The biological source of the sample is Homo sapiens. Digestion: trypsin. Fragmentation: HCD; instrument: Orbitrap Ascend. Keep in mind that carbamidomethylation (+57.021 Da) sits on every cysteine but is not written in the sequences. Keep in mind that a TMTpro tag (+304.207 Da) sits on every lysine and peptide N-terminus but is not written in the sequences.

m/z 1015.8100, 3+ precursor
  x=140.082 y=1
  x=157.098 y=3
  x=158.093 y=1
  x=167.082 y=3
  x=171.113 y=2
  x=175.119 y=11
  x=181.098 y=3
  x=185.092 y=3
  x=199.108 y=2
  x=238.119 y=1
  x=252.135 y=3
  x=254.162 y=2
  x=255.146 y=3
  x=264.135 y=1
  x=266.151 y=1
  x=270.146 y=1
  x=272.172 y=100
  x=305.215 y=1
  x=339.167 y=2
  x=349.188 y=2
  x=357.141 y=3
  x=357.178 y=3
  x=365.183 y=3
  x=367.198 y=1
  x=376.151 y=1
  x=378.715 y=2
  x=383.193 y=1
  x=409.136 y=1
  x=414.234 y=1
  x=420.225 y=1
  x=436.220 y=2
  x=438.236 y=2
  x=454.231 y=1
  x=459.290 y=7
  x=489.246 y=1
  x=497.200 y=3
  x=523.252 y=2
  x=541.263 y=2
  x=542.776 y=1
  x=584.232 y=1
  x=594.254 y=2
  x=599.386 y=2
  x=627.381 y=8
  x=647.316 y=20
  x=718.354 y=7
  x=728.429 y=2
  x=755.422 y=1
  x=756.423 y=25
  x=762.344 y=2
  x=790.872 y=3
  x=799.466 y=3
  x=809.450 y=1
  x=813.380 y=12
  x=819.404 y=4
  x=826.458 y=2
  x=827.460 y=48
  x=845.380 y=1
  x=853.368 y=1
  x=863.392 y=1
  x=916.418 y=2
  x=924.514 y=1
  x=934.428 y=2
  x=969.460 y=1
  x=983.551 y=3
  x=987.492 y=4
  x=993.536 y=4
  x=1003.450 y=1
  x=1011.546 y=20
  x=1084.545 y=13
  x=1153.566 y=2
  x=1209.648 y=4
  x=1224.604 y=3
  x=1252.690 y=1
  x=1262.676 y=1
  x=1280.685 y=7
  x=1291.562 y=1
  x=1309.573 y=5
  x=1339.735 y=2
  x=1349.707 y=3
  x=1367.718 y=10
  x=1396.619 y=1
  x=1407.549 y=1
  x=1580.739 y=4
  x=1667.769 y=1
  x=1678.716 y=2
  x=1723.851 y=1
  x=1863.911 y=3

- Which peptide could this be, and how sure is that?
    PGPAEAPSPTASPSGDAS[Phospho]PPATAPYDPR, probability 99%

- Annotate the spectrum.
  - 157.098: PS-CO internal
- 158.093: y1-NH3
- 167.082: PS-H2O internal
- 171.113: PT-CO internal
- 175.119: y1
- 181.098: PT-H2O internal
- 185.092: PS internal
- 199.108: PT internal
- 252.135: PTA-H2O internal
- 254.162: y2-H2O
- 255.146: y2-NH3
- 266.151: PPA internal
- 270.146: PTA internal
- 272.172: y2
- 305.215: cleaved tag
- 357.141: PSGD internal
- 357.178: SPTA internal
- 367.198: PPAT internal
- 376.151: PYD internal
- 383.193: PSPT internal
- 438.236: PPATA internal
- 454.231: PSPTA internal
- 459.290: b2
- 541.263: PSPTAS internal
- 542.776: y10^2+
- 599.386: a4
- 627.381: b4
- 647.316: y5
- 718.354: y6
- 728.429: a5
- 756.423: b5
- 790.872: y16-H3PO4^2+
- 799.466: a6
- 809.450: b6-H2O
- 819.404: y7
- 827.460: b6
- 924.514: b7
- 983.551: a8
- 987.492: y9
- 993.536: b8-H2O
- 1011.546: b8
- 1084.545: y10
- 1153.566: y11-H3PO4
- 1209.648: b10
- 1224.604: y12-H3PO4
- 1252.690: a11
- 1262.676: b11-H2O
- 1280.685: b11
- 1349.707: b12-H2O
- 1367.718: b12
- 1580.739: y16-H3PO4
- 1667.769: y17-H3PO4
- 1678.716: y16
- 1723.851: b16
- 1863.911: b18-H3PO4

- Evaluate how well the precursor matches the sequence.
  Against the calculated m/z of 1015.8102, the error is -0.2 ppm.

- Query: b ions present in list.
  b2, b4, b5, b6, b7, b8, b10, b11, b12 and b16.

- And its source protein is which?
  Zinc finger CCCH domain-containing protein 4 (ZC3H4, Q9UPT8), residues 1097 to 1124.